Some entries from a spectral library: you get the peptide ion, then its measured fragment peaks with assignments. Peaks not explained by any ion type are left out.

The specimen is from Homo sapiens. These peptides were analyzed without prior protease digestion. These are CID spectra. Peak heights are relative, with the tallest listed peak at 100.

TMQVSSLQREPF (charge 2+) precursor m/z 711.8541
263.139[40] y2
361.154[9] b3
460.216[10] b4
548.282[29] y4
580.786[11] b10^2
595.815[17] y10^2
629.307[13] b11^2
676.348[19] y5
789.417[8] y6
875.417[12] b8
876.457[16] y7
963.492[29] y8
1031.532[19] b9
1062.544[15] y9
1160.571[100] b10
Chance of being right: 99%

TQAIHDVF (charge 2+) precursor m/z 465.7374
166.086[33] y1
230.113[28] b2
265.154[7] y2
301.150[12] b3
374.187[14] b7-H2O^2
374.683[13] b7-NH3^2
383.197[42] b7^2
415.211[9] y7^2
517.238[12] y4
630.321[10] y5
666.318[9] b6
701.362[74] y6
765.390[100] b7
Chance of being right: 99%

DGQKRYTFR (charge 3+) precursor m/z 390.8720
175.119[3] y1
293.159[1] b5^2
322.184[2] y2
352.530[100] y8^3
371.703[8] y5^2
384.868[29] precursor-H2O^3
385.198[35] precursor-NH3^3
423.233[2] y3
427.240[2] y6-NH3^2
435.751[15] y6^2
499.781[3] y7^2
519.780[2] y8-NH3^2
528.291[6] y8^2
586.296[2] y4
Chance of being right: 99%